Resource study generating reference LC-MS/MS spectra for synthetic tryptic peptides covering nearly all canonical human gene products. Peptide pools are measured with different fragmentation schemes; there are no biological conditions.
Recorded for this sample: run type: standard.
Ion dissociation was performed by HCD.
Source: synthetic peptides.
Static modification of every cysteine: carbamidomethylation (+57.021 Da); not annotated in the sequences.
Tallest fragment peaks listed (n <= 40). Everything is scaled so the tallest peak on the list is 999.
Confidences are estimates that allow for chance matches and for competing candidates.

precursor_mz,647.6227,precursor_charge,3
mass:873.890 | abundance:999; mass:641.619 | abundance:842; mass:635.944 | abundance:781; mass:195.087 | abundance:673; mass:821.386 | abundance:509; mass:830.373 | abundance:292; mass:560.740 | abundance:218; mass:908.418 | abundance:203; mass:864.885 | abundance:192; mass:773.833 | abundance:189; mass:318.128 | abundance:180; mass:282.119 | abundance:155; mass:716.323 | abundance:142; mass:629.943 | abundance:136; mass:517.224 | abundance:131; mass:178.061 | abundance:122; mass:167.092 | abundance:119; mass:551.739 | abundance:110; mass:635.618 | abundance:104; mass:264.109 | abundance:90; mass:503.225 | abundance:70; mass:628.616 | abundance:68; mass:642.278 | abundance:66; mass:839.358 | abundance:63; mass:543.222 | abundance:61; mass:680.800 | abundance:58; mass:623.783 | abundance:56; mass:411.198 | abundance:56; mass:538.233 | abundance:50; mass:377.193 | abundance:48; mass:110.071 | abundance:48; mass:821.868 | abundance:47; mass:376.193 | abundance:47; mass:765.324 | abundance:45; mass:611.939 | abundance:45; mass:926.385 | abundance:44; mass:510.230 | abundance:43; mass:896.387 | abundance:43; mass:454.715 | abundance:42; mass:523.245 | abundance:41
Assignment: GHSLDANSGGHSPNAYSGGR
Match probability: 0.99
Modifications: none
Formula: C78H117N29O30
Theoretical neutral mass: 1939.8521 Da
Precursor mass error: -3.0 ppm
Intensity explained: 76%
Backbone bonds with an ion: 12 of 19
Order not fixed by the main ion series: S8-G9, P13-Y16, S17-R20
Annotation:
- y18^2, 873.890
- prec-H2O^3, 641.619
- b2, 195.087
- y8, 821.386
- y17^2, 830.373
- b12^2, 560.740
- y9, 908.418
- y18-H2O^2, 864.885
- y16^2, 773.833
- b3, 282.119
- y15^2, 716.323
- b11^2, 517.224
- a2, 167.092
- b12-H2O^2, 551.739
- b3-H2O, 264.109
- y19^3, 628.616
- b9, 839.358
- y14^2, 680.800
- y13^2, 623.783
- y8^2, 411.198
- b4-H2O, 377.193
- Imm-H, 110.071
- y17-NH3^2, 821.868
- y4, 376.193
- b5, 510.230
- b10, 896.387
- y9^2, 454.715
- y10^2, 523.245